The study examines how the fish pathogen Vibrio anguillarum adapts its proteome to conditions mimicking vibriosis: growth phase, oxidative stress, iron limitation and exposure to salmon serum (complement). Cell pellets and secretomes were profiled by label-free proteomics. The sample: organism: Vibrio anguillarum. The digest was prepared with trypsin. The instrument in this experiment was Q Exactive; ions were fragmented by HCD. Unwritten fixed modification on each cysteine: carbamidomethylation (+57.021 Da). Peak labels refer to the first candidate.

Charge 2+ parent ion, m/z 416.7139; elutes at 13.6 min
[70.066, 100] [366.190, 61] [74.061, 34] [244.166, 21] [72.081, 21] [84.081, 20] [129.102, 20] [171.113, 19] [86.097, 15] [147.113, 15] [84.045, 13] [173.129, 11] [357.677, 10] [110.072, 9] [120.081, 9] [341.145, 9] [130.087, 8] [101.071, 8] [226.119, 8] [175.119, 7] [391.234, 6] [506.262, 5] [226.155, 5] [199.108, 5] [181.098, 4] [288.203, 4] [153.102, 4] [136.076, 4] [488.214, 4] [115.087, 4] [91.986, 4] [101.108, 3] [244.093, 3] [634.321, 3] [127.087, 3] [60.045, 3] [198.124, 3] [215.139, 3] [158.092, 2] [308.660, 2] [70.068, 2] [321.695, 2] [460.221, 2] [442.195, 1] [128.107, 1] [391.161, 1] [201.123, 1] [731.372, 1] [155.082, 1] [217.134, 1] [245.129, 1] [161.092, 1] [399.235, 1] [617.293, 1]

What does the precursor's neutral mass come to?
The value is 831.413 Da, the product of (m/z − 1.00728) and 2.

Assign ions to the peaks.
immonium P = 70.07, a(1) = 74.06, immonium Q-NH3 = 84.05, immonium K-NH3 = 84.08, immonium Q = 101.07, immonium K = 101.11, immonium F = 120.08, y(1)-H2O = 129.10, y(1)-NH3 = 130.09, y(1) = 147.11, a(2) = 171.11, b(2)-H2O = 181.10, int. PQ-CO = 198.12, b(2) = 199.11, int. FP-CO = 217.13, int. PQ = 226.12, y(2)-H2O = 226.16, int. QD = 244.09, y(2) = 244.17, int. FP = 245.13, y(5)-H2O(2+) = 308.66, int. PQD = 341.15, y(6)-NH3(2+) = 357.68, y(6)(2+) = 366.19, int. QDF = 391.16, y(3) = 391.23, b(4) = 442.20, int. PQDF = 488.21, y(4) = 506.26, y(5)-NH3 = 617.29, y(5) = 634.32, y(6) = 731.37

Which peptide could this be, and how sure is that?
{"TPQDFPK": "99%"}

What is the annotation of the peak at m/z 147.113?
What appears at m/z 147.113 is y(1), namely the last residue (K), charge 1+.

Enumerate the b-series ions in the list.
b2 and b4.

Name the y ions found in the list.
y1, y2, y3, y4, y5 and y6.

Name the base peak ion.
What appears at m/z 70.066 is immonium P, namely the immonium ion of proline.